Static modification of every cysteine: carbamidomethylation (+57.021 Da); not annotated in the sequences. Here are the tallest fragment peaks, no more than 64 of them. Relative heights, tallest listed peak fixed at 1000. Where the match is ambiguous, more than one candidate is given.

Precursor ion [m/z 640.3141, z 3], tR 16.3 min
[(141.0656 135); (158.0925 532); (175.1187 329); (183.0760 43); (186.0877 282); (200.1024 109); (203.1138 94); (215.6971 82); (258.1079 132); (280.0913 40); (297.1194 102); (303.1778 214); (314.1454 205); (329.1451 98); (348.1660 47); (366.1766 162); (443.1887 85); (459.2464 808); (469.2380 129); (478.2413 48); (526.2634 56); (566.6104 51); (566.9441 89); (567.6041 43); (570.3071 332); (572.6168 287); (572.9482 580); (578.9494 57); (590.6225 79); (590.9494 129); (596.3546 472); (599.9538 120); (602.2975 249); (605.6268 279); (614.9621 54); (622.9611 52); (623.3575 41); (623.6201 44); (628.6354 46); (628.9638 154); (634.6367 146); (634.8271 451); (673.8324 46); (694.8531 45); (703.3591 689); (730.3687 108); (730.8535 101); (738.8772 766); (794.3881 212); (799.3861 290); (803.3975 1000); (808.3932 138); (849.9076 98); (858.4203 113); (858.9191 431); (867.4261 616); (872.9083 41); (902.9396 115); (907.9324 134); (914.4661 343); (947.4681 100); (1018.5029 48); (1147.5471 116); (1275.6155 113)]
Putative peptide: NAQEAHEAIRPAGDHFR - 99%
Modifications: none | Molecular formula: C81H123N29O26 | Calculated mass: 1917.9194 Da | Error: +0.6 ppm | Backbone bonds with an ion: 11 of 16 | Measured neutral mass: 1917.920 Da | Order not fixed by the main ion series: A8-I9, P11-D14, H15-F16
Fragment assignments: y(1) at 175.1187; y(3) at 459.2464; y(7) at 799.3861; y(8)²⁺ at 478.2413; y(10)²⁺ at 570.3071; y(11)²⁺ at 634.8271; y(12)²⁺ at 703.3591; y(13)²⁺ at 738.8772; y(14)²⁺ at 803.3975; y(15)²⁺ at 867.4261; y(16)²⁺ at 902.9396; y(16)³⁺ at 602.2975; b(2) at 186.0877; b(3) at 314.1454; b(4) at 443.1887; b(14)²⁺ at 730.8535; b(16)²⁺ at 872.9083; y(8)-H2O²⁺ at 469.2380; y(13)-NH3²⁺ at 730.3687; y(14)-H2O²⁺ at 794.3881; y(15)-H2O²⁺ at 858.4203; y(15)-NH3²⁺ at 858.9191; b(3)-NH3 at 297.1194; a(2) at 158.0925; precursor-NH3³⁺ at 634.6367; int. AQ at 200.1024; int. QE at 258.1079; int. AQE at 329.1451

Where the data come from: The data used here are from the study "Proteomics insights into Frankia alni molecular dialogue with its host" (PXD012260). organism=Frankia alni ACN14a. The sample: strain: ACN14a. Enzyme used for proteolysis: trypsin. Instrument of acquisition: Q Exactive.